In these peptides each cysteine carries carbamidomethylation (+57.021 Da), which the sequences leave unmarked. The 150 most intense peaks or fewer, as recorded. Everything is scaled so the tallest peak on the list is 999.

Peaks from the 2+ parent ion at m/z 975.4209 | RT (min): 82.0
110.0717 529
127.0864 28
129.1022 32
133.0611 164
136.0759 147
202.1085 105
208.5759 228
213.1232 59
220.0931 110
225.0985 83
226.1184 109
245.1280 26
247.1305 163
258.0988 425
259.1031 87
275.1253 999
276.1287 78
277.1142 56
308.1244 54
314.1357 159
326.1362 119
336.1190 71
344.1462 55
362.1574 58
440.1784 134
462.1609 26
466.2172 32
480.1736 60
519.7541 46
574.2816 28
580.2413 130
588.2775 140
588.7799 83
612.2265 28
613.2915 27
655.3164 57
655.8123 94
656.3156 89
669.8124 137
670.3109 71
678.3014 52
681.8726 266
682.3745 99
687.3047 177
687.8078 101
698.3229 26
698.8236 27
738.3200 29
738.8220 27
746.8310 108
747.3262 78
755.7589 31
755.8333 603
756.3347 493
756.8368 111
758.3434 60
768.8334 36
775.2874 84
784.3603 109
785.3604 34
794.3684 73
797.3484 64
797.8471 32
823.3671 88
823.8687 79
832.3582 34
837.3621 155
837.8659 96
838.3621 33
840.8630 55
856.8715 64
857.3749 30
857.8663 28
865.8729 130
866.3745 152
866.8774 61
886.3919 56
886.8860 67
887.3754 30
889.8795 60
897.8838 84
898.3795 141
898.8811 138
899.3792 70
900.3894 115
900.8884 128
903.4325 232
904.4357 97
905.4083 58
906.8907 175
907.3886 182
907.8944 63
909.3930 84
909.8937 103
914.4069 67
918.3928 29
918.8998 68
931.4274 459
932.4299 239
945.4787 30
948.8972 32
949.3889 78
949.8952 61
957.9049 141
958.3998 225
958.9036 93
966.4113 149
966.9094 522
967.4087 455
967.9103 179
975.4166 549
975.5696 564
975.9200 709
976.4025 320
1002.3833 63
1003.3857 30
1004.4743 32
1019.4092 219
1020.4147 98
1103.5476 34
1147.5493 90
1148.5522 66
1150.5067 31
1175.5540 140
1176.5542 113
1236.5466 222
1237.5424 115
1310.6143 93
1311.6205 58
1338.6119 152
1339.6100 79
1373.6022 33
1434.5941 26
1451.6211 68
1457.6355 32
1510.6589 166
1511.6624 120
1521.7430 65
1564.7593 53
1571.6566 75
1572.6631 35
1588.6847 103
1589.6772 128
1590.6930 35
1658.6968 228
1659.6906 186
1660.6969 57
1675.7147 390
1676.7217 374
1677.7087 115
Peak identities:
133.0611 y1
220.0931 y2
277.1142 y3
440.1784 y4
612.2265 y6
775.2874 y7
1019.4092 y9
1451.6211 y12
1588.6847 y13
1675.7147 y14
906.8907 y15(2+)
275.1253 b2
362.1574 b3
655.3164 b5
784.3603 b6
931.4274 b7
1175.5540 b9
588.2775 b9(2+)
1338.6119 b10
669.8124 b10(2+)
698.3229 b11(2+)
1510.6589 b12
755.8333 b12(2+)
837.3621 b13(2+)
865.8729 b14(2+)
909.3930 b15(2+)
259.1031 y3-H2O
1002.3833 y9-NH3
1434.5941 y12-NH3
1571.6566 y13-NH3
1658.6968 y14-NH3
897.8838 y15-H2O(2+)
898.3795 y15-NH3(2+)
344.1462 b3-H2O
914.4069 b7-NH3
746.8310 b12-H2O(2+)
856.8715 b14-H2O(2+)
900.3894 b15-H2O(2+)
247.1305 a2
903.4325 a7
1147.5493 a9
1310.6143 a10
966.4113 p-H2O(2+)
966.9094 p-NH3(2+)
975.4166 p(2+)
225.0985 internal-HS
245.1280 internal-FP
308.1244 internal-YGS
336.1190 internal-YGD
580.2413 internal-PFYGD
110.0717 imm(H)
136.0759 imm(Y)
276.1287 b2 13C
588.7799 b9(2+) 13C
670.3109 b10(2+) 13C
698.8236 b11(2+) 13C
747.3262 b12-H2O(2+) 13C
756.3347 b12(2+) 13C
756.8368 b12(2+) 13C2
785.3604 b6 13C
837.8659 b13(2+) 13C
838.3621 b13(2+) 13C2
857.3749 b14-H2O(2+) 13C
866.3745 b14(2+) 13C
866.8774 b14(2+) 13C2
898.8811 y15-NH3(2+) 13C
899.3792 y15-NH3(2+) 13C2
900.8884 b15-H2O(2+) 13C
904.4357 a7 13C
907.3886 y15(2+) 13C
907.8944 y15(2+) 13C2
909.8937 b15(2+) 13C
932.4299 b7 13C
967.4087 p-NH3(2+) 13C
967.9103 p-NH3(2+) 13C2
975.9200 p(2+) 13C
1003.3857 y9-NH3 13C
1020.4147 y9 13C
1148.5522 a9 13C
1176.5542 b9 13C
1311.6205 a10 13C
1339.6100 b10 13C
1511.6624 b12 13C
1572.6631 y13-NH3 13C
1589.6772 y13 13C
1590.6930 y13 13C2
1659.6906 y14-NH3 13C
1660.6969 y14-NH3 13C2
1676.7217 y14 13C
Rank 1: HHSHREFPFYGDYGSN
How sure: 99%
Molecular formula: C88H112N26O26
Calculated monoisotopic mass: 1948.8241 Da
Precursor mass error: +1.6 ppm
Explained intensity: 71%
Bond coverage: 14 of 15
Precursor neutral mass: 1948.827 Da

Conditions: Source species: Homo sapiens. Experimental condition: material: stimulated saliva; extract: LysC and trypsin digest; method: nano-LC C18 reversed phase, Q Exactive HF, top12 DDA HCD. Fragmented by HCD.